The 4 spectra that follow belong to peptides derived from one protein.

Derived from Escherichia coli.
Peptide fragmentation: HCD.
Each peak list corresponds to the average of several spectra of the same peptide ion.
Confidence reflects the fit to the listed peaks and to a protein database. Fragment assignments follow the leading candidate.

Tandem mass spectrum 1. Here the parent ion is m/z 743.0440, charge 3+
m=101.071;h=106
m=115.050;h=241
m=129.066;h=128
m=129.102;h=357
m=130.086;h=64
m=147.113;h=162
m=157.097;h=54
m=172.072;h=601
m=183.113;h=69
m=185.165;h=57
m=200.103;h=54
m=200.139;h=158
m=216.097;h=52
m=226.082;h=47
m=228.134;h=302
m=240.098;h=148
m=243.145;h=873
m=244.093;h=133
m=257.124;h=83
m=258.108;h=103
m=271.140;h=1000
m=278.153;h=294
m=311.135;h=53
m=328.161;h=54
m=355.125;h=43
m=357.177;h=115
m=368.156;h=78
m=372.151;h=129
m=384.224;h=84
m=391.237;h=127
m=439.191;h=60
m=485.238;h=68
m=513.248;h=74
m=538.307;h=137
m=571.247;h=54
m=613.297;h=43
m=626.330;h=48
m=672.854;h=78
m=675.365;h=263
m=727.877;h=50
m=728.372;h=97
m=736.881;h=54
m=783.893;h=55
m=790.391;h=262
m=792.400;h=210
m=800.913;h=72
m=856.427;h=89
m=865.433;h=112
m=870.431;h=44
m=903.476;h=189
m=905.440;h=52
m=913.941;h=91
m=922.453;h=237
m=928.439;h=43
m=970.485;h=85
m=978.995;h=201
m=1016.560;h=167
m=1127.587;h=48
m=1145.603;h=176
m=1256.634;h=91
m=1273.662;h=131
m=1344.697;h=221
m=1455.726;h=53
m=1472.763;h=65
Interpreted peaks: 147.113 y1 +K | 278.153 y2 +M | 391.237 y3 +I | 538.307 y4 +F | 675.365 y5 +H | 790.391 y6 +D | 903.476 y7 +I | 1016.560 y8 +L | 1145.603 y9 +E | 1273.662 y10 +Q | 1344.697 y11 +A | 672.854 y11++ | 1472.763 y12 +Q | 736.881 y12++ | 800.913 y13++ +Q | 865.433 y14++ +E | 922.453 y15++ +N | 978.995 y16++ +L | 115.050 b1 +(+43.01)-A | 172.072 b2 +G | 271.140 b3 +V | 384.224 b4 +L | 129.102 y1-H2O | 130.086 y1-NH3 | 1127.587 y9-H2O | 1256.634 y10-NH3 | 1455.726 y12-NH3 | 727.877 y12-H2O++ | 728.372 y12-NH3++ | 792.400 y13-NH3++ | 856.427 y14-H2O++ | 913.941 y15-NH3++ | 970.485 y16-NH3++ | 243.145 a3 | 157.097 int GV | 200.103 int QA | 200.139 int LN-CO | 216.097 int NE-CO | 226.082 int NE-H2O | 228.134 int LN | 240.098 int EQ-H2O | 244.093 int NE | 257.124 int QQ | 258.108 int EQ | 328.161 int QQA | 357.177 int LNE | 372.151 int NEQ | 485.238 int LNEQ | 513.248 int IDHF | 101.071 Imm-Q
Shortlist:
  (+43.01)-AGVLNEQQAQELIDHFIMK [99%]

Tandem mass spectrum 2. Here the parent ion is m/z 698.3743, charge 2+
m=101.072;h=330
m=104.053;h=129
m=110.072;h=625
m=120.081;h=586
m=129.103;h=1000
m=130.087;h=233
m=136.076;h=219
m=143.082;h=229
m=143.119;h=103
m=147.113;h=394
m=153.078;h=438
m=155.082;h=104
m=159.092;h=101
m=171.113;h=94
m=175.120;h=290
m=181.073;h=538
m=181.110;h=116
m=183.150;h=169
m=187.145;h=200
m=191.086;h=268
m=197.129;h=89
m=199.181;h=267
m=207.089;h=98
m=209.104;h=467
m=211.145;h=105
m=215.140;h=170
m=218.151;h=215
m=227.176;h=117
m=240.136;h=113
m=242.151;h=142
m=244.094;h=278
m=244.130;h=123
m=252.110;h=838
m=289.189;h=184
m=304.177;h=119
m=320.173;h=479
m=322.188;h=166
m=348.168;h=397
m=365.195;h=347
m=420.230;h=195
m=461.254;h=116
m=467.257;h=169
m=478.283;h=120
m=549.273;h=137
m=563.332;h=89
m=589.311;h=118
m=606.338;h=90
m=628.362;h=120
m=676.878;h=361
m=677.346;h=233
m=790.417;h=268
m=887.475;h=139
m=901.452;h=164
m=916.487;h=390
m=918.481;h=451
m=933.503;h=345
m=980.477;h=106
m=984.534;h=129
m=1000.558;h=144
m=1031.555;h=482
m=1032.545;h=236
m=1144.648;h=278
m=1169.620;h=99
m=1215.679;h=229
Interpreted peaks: 147.113 y1 +K | 218.151 y2 +A | 289.189 y3 +A | 420.230 y4 +M | 549.273 y5 +E | 790.417 y7 +IQ | 918.481 y8 +Q | 1031.555 y9 +L | 1144.648 y10 +L | 1215.679 y11 +A | 181.073 b1 +(+43.01)-H | 252.110 b2 +A | 365.195 b3 +L | 478.283 b4 +L | 606.338 b5 +Q | 129.103 y1-H2O | 130.087 y1-NH3 | 901.452 y8-NH3 | 589.311 b5-NH3 | 153.078 a1 | 143.082 int AA | 199.181 int LL-CO | 227.176 int LL | 242.151 int LQ | 101.072 Imm-Q | 104.053 Imm-M | 110.072 Imm-H | 1032.545 y9 13C
Shortlist:
  (+43.01)-HALLQIQEMAAK [99%]

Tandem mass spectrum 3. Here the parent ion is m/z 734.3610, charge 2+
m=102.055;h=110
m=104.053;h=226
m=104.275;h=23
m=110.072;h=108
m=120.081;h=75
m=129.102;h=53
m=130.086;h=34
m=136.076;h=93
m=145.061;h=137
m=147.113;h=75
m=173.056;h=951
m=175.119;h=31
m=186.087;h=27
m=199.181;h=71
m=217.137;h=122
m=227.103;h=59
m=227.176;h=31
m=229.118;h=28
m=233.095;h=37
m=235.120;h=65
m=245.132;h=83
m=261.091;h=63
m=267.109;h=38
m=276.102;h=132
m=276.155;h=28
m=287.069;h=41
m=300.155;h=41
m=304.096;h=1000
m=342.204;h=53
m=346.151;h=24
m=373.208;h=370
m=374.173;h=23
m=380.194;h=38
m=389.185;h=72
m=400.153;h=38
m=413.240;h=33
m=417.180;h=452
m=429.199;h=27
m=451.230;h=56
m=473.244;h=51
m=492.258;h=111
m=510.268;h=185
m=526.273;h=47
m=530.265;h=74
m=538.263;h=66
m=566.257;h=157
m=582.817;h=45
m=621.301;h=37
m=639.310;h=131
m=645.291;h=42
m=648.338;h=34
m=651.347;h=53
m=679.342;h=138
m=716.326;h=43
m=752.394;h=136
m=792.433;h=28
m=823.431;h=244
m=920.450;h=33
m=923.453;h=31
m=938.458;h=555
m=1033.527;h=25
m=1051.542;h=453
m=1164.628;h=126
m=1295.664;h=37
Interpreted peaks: 147.113 y1 +K | 276.155 y2 +E | 373.208 y3 +P | 510.268 y4 +H | 639.310 y5 +E | 752.394 y6 +I | 823.431 y7 +A | 938.458 y8 +D | 1051.542 y9 +L | 526.273 y9++ | 1164.628 y10 +L | 582.817 y10++ | 1295.664 y11 +M | 648.338 y11++ | 173.056 b1 +(+43.01)-E | 304.096 b2 +M | 417.180 b3 +L | 530.265 b4 +L | 645.291 b5 +D | 716.326 b6 +A | 129.102 y1-H2O | 130.086 y1-NH3 | 492.258 y4-H2O | 621.301 y5-H2O | 920.450 y8-H2O | 1033.527 y9-H2O | 145.061 a1 | 276.102 a2 | 389.185 a3 | 199.181 int LL-CO | 217.137 int ML-CO | 227.103 int PE | 227.176 int LL | 229.118 int LD | 235.120 int HP | 245.132 int ML | 267.109 int EH | 300.155 int LDA | 342.204 int LLD | 380.194 int IEH | 413.240 int LLDA | 429.199 int DAIE | 451.230 int AIEH | 473.244 int MLLD | 102.055 Imm-E | 104.053 Imm-M | 110.072 Imm-H
Shortlist:
  (+43.01)-EMLLDAIEHPEK [99%]

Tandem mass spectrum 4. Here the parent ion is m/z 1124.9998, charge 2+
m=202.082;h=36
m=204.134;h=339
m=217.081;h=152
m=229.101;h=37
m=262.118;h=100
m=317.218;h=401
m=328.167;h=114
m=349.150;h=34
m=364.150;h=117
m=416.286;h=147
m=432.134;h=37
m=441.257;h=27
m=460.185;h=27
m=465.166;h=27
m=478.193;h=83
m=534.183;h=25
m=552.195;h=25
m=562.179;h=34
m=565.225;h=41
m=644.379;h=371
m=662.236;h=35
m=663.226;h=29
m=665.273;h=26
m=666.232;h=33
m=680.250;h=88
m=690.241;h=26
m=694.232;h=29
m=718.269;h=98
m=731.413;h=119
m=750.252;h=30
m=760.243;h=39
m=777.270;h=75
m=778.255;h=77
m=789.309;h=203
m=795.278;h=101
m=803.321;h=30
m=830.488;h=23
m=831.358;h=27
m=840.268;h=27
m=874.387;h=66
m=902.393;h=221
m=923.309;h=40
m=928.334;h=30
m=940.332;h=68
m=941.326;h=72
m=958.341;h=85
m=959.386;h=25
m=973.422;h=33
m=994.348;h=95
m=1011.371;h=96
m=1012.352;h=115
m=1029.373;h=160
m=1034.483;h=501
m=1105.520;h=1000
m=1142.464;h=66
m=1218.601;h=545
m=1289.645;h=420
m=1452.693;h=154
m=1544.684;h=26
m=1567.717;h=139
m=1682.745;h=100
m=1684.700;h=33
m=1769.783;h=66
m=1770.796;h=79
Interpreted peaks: 204.134 y2 +GK | 317.218 y3 +I | 416.286 y4 +V | 644.379 y6 +PM | 731.413 y7 +S | 217.081 b2 +TD | 364.150 b3 +F | 478.193 b4 +N | 565.225 b5 +S | 680.250 b6 +D | 795.278 b7 +D | 958.341 b8 +Y | 1029.373 b9 +A | 1142.464 b10 +I | 460.185 b4-H2O | 662.236 b6-H2O | 663.226 b6-NH3 | 777.270 b7-H2O | 778.255 b7-NH3 | 940.332 b8-H2O | 1011.371 b9-H2O | 1012.352 b9-NH3 | 328.167 int PMV | 349.150 int FNS | 432.134 int NSDD | 441.257 int PMVI | 465.166 int DDYA | 941.326 b8-H2O 13C
Shortlist:
  TDFNSDDYAIACCVSPMVIGK [99%]

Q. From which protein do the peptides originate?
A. PFL-like enzyme TdcE (tdcE, P42632).

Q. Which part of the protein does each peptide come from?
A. HALLQIQEMAAK (233-244), AGVLNEQQAQELIDHFIMK (298-316), TDFNSDDYAIACCVSPMVIGK (412-432), EMLLDAIEHPEK (718-729).

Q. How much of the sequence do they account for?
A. covered=64; length=764 residues; coverage=8%